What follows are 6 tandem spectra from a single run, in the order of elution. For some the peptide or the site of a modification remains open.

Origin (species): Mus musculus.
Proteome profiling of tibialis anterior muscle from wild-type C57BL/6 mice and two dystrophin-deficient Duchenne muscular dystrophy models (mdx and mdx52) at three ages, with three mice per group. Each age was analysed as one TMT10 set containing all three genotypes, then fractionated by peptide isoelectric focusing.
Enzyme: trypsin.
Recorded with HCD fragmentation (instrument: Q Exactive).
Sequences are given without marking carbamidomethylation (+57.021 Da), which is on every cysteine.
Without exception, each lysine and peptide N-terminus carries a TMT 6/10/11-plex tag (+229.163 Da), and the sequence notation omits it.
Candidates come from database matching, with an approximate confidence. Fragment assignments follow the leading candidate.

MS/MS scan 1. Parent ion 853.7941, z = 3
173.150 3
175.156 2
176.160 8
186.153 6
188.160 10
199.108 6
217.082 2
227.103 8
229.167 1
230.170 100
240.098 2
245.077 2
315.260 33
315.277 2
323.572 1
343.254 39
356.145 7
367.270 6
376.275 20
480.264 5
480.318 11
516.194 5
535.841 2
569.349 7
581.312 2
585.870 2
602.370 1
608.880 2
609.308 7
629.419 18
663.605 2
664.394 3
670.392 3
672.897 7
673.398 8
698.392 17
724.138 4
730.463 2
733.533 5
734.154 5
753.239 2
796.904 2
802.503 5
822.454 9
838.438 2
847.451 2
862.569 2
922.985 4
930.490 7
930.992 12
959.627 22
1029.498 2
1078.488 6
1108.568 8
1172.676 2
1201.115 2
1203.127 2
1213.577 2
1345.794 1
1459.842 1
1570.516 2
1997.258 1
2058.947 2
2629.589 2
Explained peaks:
376.275	y1 +K
733.533	y2 +K
367.270	y2(2+)
862.569	y3 +E
959.627	y4 +P
480.318	y4(2+)
672.897	y7(2+) +EQQ
930.490	y12(2+)
343.254	b1 +L
569.349	b3 +PE
698.392	b4 +E
1213.577	b9
315.260	a1
670.392	a4
847.451	precursor-NH3(3+)
356.145	int. PEE
516.194	int. PSSED
230.170	cleaved tag
673.398	y7(2+) M+1
930.992	y12(2+) M+1
Candidate: LPEEPSSEDEQQPEKK isolated at M+2, very high, 99%
Bonds covered: 8 of 15
Measured neutral mass: 2558.360 Da (M+2 peak)

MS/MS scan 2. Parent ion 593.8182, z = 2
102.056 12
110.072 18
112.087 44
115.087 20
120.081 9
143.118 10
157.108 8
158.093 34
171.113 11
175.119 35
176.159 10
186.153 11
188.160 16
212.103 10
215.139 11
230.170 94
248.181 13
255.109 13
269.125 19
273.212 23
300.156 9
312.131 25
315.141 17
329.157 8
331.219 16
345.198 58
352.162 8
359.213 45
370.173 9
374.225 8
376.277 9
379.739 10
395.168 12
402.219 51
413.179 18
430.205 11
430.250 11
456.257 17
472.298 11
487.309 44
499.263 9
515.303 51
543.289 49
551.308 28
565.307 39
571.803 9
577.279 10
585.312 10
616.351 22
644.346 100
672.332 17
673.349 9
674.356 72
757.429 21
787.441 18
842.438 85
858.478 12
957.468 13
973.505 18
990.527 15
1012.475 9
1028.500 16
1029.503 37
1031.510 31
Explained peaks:
175.119	y1 +R
329.157	y3 +D[Dehydrated]G
430.205	y4 +T
543.289	y5 +L
672.332	y6 +E
842.438	y8 +GI
345.198	b1 +D
402.219	b2 +G
515.303	b3 +I
644.346	b4 +E
757.429	b5 +L
858.478	b6 +T
157.108	y1-H2O
158.093	y1-NH3
312.131	y3-NH3
413.179	y4-NH3
374.225	a2
487.309	a3
616.351	a4
143.118	int. GI-CO
171.113	int. GI
215.139	int. LT
300.156	int. GIE
102.056	imm. E
112.087	imm. R-NH3
230.170	cleaved tag
Candidate: DGIELTD[Dehydrated]GR, low, 50%; DGIELTGD[Dehydrated]R, very low, 10%; anything else, low, 40%
Measured neutral mass: 1185.622 Da

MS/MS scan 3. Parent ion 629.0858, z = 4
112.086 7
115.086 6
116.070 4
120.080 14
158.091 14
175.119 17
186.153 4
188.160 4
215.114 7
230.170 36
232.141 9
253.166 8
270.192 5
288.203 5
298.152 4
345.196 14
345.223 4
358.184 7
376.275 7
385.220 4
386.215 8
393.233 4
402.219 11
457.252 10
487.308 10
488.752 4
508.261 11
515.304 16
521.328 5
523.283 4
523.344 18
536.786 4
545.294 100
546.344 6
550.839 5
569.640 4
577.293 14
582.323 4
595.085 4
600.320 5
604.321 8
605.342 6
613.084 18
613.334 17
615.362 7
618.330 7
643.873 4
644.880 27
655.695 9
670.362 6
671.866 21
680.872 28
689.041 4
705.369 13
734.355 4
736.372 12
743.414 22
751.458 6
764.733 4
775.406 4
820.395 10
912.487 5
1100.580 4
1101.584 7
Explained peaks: no ion series assigned
Candidate: no reliable match
Measured neutral mass: 2512.314 Da

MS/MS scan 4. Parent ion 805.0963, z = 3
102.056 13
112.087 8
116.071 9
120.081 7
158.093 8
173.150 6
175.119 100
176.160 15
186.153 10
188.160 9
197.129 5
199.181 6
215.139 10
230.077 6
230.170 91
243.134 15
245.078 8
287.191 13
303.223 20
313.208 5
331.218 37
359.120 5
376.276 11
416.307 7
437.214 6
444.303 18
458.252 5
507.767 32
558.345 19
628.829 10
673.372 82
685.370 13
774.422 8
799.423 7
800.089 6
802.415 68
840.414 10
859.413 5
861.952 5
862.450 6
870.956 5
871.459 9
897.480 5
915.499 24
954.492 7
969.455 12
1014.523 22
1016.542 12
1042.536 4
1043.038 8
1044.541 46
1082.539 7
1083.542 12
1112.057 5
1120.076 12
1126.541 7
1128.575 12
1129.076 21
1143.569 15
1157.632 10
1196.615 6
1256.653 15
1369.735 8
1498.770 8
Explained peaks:
175.119	y1 +R
437.214	y3 +FD
1014.523	y6 +GM[Dioxidation]K
507.767	y6(2+)
1143.569	y7 +E
1256.653	y8 +I
628.829	y8(2+)
1369.735	y9 +I
685.370	y9(2+)
1498.770	y10 +E
870.956	y12(2+) +EL
331.218	b1 +T
444.303	b2 +L
558.345	b3 +N
673.372	b4 +D
802.415	b5 +E
915.499	b6 +L
1044.541	b7 +E
1157.632	b8 +I
1120.076	b15(2+)
158.093	y1-NH3
1126.541	y7-NH3
861.952	y12-H2O(2+)
862.450	y12-NH3(2+)
897.480	b6-H2O
303.223	a1
416.307	a2
774.422	a5
1016.542	a7
799.423	precursor-NH3(3+)
215.139	int. EL-CO
230.077	int. ND
243.134	int. EL
245.078	int. DE
359.120	int. NDE
102.056	imm. E
112.087	imm. R-NH3
120.081	imm. F
230.170	cleaved tag
871.459	y12(2+) M+1
Candidate: TLNDELEIIEGM[Dioxidation]KFDR, high, 90%
Bonds covered: 12 of 15
Measured neutral mass: 2412.267 Da

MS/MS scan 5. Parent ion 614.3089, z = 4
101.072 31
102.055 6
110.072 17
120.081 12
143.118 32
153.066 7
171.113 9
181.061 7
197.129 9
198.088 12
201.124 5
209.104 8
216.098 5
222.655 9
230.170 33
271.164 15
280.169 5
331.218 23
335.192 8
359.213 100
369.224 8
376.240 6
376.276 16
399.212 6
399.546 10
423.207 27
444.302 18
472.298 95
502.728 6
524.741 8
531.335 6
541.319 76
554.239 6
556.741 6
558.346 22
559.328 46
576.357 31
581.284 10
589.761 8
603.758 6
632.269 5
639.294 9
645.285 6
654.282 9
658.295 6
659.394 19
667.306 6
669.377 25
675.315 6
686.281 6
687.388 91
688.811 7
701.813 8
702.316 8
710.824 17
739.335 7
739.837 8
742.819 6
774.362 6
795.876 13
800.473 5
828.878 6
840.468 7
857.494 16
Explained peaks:
742.819	y14(2+)
359.213	b1 +E
472.298	b2 +I
559.328	b3 +S
687.388	b4 +Q
800.473	b5 +L
857.494	b6 +G
710.824	y14-CH4SO(2+)
541.319	b3-H2O
669.377	b4-H2O
840.468	b6-NH3
331.218	a1
444.302	a2
531.335	a3
659.394	a4
143.118	int. LG-CO
171.113	int. LG
198.088	int. SQ-H2O
201.124	int. IS
209.104	int. HA
216.098	int. SQ
101.072	imm. Q
102.055	imm. E
110.072	imm. H
230.170	cleaved tag
Candidate: EISQLGISGDITLTSANHAM[Oxidation]I with a calcium ion in place of two protons (+37.947 Da); the site is not settled, low, 40%; anything else, low, 60%
Measured neutral mass: 2453.206 Da

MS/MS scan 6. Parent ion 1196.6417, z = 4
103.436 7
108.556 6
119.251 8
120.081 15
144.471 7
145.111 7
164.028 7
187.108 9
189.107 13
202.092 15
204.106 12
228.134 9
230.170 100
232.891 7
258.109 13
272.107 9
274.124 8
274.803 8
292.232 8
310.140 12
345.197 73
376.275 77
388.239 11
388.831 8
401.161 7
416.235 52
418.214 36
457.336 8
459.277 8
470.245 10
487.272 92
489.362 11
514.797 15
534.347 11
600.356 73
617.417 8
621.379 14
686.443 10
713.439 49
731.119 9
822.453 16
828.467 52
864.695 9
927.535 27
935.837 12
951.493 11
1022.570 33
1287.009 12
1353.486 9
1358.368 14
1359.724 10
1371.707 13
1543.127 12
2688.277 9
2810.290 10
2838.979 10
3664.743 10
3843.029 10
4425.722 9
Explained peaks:
376.275	y1 +K
534.347	y3 +GT
621.379	y4 +S
822.453	y6 +NS
951.493	y7 +E
1022.570	y15(2+)
935.837	y21(3+)
345.197	b1 +D
416.235	b2 +A
487.272	b3 +A
600.356	b4 +I
713.439	b5 +I
828.467	b6 +D
927.535	b7 +V
388.239	a2
459.277	a3
120.081	imm. F
230.170	cleaved tag
Candidate: DAAIIDVTSSFTSLVLDNVNRYDSGKYTLTLENSSGTK isolated at M+1, high, 85%; anything else, very low, 15%
Bonds covered: 14 of 37
Measured neutral mass: 4782.538 Da (M+1 peak)